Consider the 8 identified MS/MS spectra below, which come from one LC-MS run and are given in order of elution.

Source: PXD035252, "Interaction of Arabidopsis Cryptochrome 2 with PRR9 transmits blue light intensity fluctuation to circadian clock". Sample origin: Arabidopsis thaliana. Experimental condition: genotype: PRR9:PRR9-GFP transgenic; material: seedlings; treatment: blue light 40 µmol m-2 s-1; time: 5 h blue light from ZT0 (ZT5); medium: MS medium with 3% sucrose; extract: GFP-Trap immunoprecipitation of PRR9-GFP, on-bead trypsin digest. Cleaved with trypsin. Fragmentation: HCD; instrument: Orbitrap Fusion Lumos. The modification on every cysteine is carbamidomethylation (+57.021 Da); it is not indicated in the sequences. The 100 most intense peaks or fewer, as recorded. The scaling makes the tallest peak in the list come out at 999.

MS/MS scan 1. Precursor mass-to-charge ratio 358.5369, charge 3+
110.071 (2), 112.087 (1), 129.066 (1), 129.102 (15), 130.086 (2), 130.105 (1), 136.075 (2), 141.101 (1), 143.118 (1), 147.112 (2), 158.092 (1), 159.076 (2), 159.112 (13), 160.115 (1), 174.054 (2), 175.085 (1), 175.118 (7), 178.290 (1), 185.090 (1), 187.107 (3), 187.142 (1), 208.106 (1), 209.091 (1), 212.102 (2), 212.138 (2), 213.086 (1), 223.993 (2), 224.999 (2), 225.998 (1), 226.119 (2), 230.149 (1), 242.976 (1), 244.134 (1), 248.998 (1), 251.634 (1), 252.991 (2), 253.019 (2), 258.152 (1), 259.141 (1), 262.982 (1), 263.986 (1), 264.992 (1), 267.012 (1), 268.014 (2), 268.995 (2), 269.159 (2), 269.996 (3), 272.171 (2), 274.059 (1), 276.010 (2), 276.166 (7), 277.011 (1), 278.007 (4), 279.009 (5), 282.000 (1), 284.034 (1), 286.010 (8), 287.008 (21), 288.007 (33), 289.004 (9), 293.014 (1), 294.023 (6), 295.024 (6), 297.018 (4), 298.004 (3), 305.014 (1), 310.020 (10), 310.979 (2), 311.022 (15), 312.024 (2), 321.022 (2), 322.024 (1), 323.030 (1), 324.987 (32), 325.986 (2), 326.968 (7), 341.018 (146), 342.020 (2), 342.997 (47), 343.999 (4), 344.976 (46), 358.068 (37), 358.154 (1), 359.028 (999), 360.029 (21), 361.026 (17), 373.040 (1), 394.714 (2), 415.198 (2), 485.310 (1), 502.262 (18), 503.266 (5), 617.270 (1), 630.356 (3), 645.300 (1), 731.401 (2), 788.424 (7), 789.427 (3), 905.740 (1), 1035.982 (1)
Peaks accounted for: y1 (175.12), y2 (276.17), y4 (502.26), y4 2+ (251.63), y5 (630.36), y6 (731.40), y7 (788.42), y7 2+ (394.71), b2 (187.11), y1-NH3 (158.09), y2-H2O (258.15), y2-NH3 (259.14), a2 (159.11), R-NH3 immonium (112.09), a2 isotope (160.12), y4 isotope (503.27), y7 isotope (789.43)
Best hit: VSVGTKPETR, highly likely
Formula: C45H80N14O16 | Matched intensity: 5% | Precursor neutral mass: 1072.589 Da

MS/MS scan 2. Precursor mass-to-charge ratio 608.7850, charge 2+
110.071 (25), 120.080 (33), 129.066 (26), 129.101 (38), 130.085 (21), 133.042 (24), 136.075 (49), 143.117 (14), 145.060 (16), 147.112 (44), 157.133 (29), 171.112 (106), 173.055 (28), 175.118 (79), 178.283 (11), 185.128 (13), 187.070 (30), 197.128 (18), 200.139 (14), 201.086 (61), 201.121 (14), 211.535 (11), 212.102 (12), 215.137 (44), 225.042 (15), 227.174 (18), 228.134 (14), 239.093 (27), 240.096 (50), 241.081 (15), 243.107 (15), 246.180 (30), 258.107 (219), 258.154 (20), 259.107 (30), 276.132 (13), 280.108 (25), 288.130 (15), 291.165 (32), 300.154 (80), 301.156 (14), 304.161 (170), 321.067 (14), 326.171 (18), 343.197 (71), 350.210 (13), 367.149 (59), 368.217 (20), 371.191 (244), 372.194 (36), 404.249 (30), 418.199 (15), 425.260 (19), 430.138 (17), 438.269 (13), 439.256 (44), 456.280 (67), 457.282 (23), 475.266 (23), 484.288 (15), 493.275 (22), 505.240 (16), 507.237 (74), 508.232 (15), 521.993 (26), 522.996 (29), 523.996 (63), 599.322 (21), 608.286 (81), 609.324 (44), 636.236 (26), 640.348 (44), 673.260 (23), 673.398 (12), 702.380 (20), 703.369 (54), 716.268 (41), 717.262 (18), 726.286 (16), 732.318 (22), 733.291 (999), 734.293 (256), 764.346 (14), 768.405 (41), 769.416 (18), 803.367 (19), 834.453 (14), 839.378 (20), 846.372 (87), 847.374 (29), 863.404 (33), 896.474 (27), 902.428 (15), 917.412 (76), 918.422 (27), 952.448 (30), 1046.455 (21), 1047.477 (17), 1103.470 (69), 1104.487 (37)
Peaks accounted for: y1 (175.12), y2 (304.16), y5 (636.24), y6 (733.29), y6 2+ (367.15), y7 (846.37), y8 (917.41), y9 (1046.46), y10 (1103.47), b2 (171.11), b3 (300.15), b4 (371.19), y6-NH3 (716.27), a2 (143.12), a4 (343.20), internal AI-CO (157.13), internal AI (185.13), internal GE (187.07), internal EA (201.09), internal GEA-H2O (240.10), internal GEA (258.11), internal PGCD (430.14), C(cam) immonium (133.04), b3 isotope (301.16), b4 isotope (372.19), y6 isotope (734.29), y7 isotope (847.37), y8 isotope (918.42)
Best hit: IGEAIPGCDER, almost certain
Formula: C49H81N15O19S | Matched intensity: 61% | Precursor neutral mass: 1215.555 Da
Further peaks fit a co-eluting peptide: EILHVQGGQCGNQIGSK, 3+, precursor 608.97. Ions: y1 (147.11), y3 (291.17), y4 (404.25), b4 (493.28), y7 (703.37), y8 (863.40)

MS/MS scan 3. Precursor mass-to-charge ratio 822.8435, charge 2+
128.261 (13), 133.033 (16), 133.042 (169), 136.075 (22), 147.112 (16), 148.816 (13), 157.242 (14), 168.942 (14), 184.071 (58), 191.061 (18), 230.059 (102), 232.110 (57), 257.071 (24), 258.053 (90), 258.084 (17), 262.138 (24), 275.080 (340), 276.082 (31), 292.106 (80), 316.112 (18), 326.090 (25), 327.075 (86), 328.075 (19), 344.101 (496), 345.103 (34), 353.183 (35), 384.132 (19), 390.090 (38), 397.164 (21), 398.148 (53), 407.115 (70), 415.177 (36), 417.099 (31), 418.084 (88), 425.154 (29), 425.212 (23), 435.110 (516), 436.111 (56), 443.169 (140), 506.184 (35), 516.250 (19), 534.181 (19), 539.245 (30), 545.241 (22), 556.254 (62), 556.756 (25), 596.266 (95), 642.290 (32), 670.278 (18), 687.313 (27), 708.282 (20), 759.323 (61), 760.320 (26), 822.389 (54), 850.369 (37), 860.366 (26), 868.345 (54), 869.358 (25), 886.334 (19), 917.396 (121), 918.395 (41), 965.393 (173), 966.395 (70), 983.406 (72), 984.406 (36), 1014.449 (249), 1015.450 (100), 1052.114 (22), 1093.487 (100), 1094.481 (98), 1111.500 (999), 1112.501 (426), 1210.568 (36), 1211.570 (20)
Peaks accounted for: y1 (147.11), y2 (262.14), y4 (539.25), y5 (596.27), y6 (759.32), y8 (917.40), y9 (1014.45), y10 (1111.50), y10 2+ (556.25), y11 (1210.57), b2 (275.08), b3 (435.11), b4 (534.18), y10-H2O (1093.49), b2-H2O (257.07), b2-NH3 (258.05), b3-H2O (417.10), b3-NH3 (418.08), b8-H2O (868.35), a1 (133.04), a3 (407.12), a4 (506.18), internal PPGT (353.18), Y immonium (136.08), b2 isotope (276.08), b3 isotope (436.11), y10 2+ isotope (556.76), y6 isotope (760.32), y8 isotope (918.40), y9 isotope (1015.45), y10 isotope (1112.50), y11 isotope (1211.57)
Best hit: CNCVPPGTYGNYDK, almost certain
Formula: C69H101N19O24S2 | Matched intensity: 64% | Precursor neutral mass: 1643.672 Da

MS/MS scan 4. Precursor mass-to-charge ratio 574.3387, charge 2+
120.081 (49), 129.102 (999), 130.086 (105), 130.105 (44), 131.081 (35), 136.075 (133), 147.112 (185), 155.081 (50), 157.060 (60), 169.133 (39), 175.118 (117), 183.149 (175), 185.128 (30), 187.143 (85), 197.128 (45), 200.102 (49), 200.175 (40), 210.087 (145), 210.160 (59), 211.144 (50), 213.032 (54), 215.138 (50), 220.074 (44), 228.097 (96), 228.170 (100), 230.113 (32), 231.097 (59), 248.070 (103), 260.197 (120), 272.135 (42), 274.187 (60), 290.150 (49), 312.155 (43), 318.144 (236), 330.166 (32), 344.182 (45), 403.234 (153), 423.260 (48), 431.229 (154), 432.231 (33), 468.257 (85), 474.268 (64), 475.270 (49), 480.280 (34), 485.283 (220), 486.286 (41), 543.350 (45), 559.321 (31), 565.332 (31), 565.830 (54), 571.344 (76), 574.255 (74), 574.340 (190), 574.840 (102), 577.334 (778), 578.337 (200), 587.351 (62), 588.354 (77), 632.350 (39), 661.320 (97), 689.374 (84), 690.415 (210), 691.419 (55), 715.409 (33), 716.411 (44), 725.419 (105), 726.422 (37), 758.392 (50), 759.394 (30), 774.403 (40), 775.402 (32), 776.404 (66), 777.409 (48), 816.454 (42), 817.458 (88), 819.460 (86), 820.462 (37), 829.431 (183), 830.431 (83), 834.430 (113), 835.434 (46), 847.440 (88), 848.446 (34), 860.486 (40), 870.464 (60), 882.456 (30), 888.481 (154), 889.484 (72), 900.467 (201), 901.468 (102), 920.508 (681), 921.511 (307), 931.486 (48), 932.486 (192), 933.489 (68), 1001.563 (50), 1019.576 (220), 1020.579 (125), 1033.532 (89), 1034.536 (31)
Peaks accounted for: y1 (147.11), y2 (260.20), y3 (423.26), y4 (480.28), y5 (577.33), y6 (690.42), y7 (819.46), y8 (920.51), y9 (1019.58), b2 (228.17), b5 (571.34), b7 (725.42), b8 (888.48), b9 (1001.56), y1-H2O (129.10), y1-NH3 (130.09), b2-H2O (210.16), b2-NH3 (211.14), b8-H2O (870.46), a2 (200.18), a5 (543.35), a8 (860.49), prec-H2O 2+ (565.33), prec-NH3 2+ (565.83), prec 2+ (574.34), internal PGY (318.14), internal TEL (344.18), internal LPGY (431.23), Y immonium (136.08), y1-H2O isotope (130.11), internal LPGY isotope (432.23), prec 2+ isotope (574.84), y5 isotope (578.34), y6 isotope (691.42), b7 isotope (726.42), y7 isotope (820.46), b8 isotope (889.48), y8 isotope (921.51), y9 isotope (1020.58)
Best hit: KVTELPGYIK, almost certain
Formula: C54H90N12O15 | Matched intensity: 58% | From protein: AT4g30010/F6G3_40 (At4g30010, Q9SZV4) | Protein positions: 14-23 | Precursor neutral mass: 1146.663 Da
Further peaks fit a co-eluting peptide: LTDTQLAEVR, 2+, precursor 573.31. Ions: y1 (175.12), b2 (215.14), y2 (274.19), b3 (330.17), y4 (474.27), y5 (587.35), y6 (715.41), y7 (816.45), y8 (931.49)

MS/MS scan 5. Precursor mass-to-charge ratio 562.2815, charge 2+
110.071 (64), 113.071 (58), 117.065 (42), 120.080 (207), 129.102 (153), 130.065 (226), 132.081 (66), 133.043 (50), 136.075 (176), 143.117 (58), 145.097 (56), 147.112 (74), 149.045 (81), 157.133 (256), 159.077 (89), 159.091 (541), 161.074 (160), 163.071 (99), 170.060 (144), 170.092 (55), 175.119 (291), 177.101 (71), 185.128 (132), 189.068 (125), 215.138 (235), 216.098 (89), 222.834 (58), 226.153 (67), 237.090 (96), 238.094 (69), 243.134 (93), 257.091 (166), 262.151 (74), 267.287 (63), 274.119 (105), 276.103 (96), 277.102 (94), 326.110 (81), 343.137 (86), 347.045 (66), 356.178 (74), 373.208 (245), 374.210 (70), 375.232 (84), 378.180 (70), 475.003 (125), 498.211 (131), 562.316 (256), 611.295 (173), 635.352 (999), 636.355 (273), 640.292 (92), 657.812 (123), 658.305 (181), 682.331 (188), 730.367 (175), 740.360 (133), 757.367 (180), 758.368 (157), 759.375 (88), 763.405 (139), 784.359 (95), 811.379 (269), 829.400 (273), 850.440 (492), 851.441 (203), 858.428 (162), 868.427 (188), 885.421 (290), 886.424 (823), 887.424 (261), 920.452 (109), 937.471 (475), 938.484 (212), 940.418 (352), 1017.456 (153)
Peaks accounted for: y1 (175.12), y2 (262.15), y3 (375.23), y5 (635.35), y6 (763.41), y7 (850.44), y8 (937.47), b2 (274.12), y6-H2O 2+ (373.21), y8-NH3 (920.45), b3-H2O (343.14), Y immonium (136.08), W immonium (159.09), y5 isotope (636.36), y7 isotope (851.44)
Best hit: WSSQPYLSR, almost certain
Formula: C51H74N14O15 | Matched intensity: 33% | Precursor neutral mass: 1122.548 Da

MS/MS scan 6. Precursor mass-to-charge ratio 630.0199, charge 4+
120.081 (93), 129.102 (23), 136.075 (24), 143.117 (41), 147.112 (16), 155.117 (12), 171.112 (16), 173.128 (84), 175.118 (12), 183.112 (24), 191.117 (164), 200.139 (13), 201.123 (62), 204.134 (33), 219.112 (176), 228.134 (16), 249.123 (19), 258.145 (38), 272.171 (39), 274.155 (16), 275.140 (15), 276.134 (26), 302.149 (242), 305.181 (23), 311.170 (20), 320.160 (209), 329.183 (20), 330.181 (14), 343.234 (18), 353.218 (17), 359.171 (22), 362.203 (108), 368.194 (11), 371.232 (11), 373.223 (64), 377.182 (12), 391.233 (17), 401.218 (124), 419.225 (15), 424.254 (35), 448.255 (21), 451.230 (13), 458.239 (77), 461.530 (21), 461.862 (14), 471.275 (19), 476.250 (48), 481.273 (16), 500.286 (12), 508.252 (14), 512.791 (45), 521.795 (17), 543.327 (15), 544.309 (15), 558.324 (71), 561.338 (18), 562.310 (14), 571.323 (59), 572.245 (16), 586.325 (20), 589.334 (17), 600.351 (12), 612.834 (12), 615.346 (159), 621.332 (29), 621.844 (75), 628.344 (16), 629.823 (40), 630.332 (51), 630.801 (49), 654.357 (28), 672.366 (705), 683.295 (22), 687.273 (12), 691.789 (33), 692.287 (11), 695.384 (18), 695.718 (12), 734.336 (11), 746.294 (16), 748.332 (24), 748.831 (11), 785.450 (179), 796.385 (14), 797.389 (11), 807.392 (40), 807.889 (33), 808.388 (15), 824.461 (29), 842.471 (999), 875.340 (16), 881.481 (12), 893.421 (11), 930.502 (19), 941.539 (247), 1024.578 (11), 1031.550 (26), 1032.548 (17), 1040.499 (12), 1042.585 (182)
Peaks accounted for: y1 (175.12), y2 (272.17), y3 (401.22), y6 (746.29), y7 (875.34), b5 (572.25), b6 (687.27), b11 2+ (691.79), b11 3+ (461.53), b12 2+ (748.33), F immonium (120.08), b11 3+ isotope (461.86), b11 2+ isotope (692.29), b12 2+ isotope (748.83)
Best hit: GRQDDDKWEHDLFEDDDEPR, highly likely
Formula: C105H149N31O42 | Matched intensity: 8% | Precursor neutral mass: 2516.050 Da
Further peaks fit a co-eluting peptide: AFTVGIGGPVGTGK, 2+, precursor 630.85. Ions: y1 (147.11), y2 (204.13), b2 (219.11), y3 (305.18), b3 (320.16), y4 (362.20), b5 (476.25), y6 (558.32), b6 (589.33), y7 (615.35), y8 (672.37), y9 (785.45), y10 (842.47), y11 (941.54), y12 (1042.59)

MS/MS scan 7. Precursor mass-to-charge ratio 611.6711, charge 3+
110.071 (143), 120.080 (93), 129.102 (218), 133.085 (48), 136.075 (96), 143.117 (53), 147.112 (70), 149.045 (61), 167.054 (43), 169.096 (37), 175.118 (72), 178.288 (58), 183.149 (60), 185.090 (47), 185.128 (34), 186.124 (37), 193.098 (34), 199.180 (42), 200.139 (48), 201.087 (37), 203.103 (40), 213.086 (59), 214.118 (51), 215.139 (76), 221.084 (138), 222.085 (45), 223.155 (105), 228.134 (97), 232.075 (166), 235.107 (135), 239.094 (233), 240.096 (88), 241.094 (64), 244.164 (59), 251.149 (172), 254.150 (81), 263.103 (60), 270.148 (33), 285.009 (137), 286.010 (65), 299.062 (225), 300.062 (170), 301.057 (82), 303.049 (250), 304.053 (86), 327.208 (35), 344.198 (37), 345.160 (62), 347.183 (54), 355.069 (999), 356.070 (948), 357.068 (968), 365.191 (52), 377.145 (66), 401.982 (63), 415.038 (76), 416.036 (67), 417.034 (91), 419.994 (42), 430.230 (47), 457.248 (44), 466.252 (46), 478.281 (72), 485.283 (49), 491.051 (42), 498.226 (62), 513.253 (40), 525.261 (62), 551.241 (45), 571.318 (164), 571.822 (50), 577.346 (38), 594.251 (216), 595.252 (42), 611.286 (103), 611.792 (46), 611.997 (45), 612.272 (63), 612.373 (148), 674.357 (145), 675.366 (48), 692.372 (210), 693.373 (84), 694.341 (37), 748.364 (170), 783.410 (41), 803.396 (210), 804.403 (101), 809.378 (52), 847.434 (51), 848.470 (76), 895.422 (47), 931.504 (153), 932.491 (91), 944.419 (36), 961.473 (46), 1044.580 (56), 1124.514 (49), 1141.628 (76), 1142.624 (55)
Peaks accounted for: y1 (175.12), y6 (674.36), y7 (803.40), y8 (931.50), y8 2+ (466.25), y9 (1044.58), y10 (1141.63), y10 2+ (571.32), y15 2+ (848.47), b2 (251.15), b3 (365.19), b4 (478.28), b5 (577.35), b6 (692.37), y8-H2O 2+ (457.25), y14-NH3 2+ (783.41), b3-H2O (347.18), a2 (223.16), H immonium (110.07), y10 2+ isotope (571.82), y6 isotope (675.37), b6 isotope (693.37), y7 isotope (804.40), y10 isotope (1142.62)
Best hit: HLNIVDPLKETNNLGR, almost certain
Formula: C79H133N25O25 | Matched intensity: 21% | Precursor neutral mass: 1831.991 Da

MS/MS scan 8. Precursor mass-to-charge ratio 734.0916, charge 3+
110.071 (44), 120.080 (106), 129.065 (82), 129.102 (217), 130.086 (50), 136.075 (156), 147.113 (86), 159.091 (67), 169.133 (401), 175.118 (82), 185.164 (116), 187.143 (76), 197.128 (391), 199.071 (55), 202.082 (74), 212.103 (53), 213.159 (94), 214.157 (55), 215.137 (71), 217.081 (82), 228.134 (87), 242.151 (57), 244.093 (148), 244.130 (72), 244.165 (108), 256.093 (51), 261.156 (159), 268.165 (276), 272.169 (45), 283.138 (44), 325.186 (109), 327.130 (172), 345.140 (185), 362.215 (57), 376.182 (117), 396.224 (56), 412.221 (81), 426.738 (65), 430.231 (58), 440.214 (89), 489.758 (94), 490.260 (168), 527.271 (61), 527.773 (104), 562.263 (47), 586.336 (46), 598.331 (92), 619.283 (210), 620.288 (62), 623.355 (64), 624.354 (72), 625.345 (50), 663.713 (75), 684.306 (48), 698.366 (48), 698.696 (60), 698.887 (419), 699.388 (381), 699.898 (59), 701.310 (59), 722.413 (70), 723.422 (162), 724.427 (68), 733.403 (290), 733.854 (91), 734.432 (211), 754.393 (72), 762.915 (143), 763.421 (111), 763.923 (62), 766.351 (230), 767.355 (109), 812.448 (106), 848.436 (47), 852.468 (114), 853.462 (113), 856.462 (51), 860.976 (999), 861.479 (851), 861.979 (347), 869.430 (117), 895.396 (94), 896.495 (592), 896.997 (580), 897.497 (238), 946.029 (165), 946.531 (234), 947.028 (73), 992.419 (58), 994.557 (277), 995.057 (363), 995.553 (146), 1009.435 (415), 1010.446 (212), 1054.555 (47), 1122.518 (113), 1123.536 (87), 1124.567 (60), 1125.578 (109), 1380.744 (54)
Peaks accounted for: y1 (175.12), y2 (272.17), y7 (856.46), y12 2+ (698.89), y13 2+ (762.92), y14 2+ (812.45), y15 2+ (860.98), y16 2+ (896.50), y17 2+ (946.03), y18 2+ (994.56), b2 (213.16), y15-NH3 2+ (852.47), a2 (185.16), internal PVA (268.17), internal PVQ (325.19), internal APVQ (396.22), internal QPVS (412.22), Y immonium (136.08), y12 2+ isotope (699.39), y13 2+ isotope (763.42), y13 2+ 2nd isotope (763.92), y15 2+ isotope (861.48), y15 2+ 2nd isotope (861.98), y16 2+ isotope (897.00), y16 2+ 2nd isotope (897.50), y17 2+ isotope (946.53), y17 2+ 2nd isotope (947.03), y18 2+ isotope (995.06), y18 2+ 2nd isotope (995.55)
Best hit: LVPVAPVQPVSTRPPNIYPR, almost certain
Formula: C102H166N28O26 | Matched intensity: 49% | Precursor neutral mass: 2199.253 Da
Further peaks fit a co-eluting peptide: AGDTINEFGWDNK, 2+, precursor 733.83. Ions: b2 (129.07), y1 (147.11), b3 (244.09), y2 (261.16), b4 (345.14), y3 (376.18), y4 (562.26), y5 (619.28), b7 (701.31), y6 (766.35), y7 (895.40), y8 (1009.44), y9 (1122.52)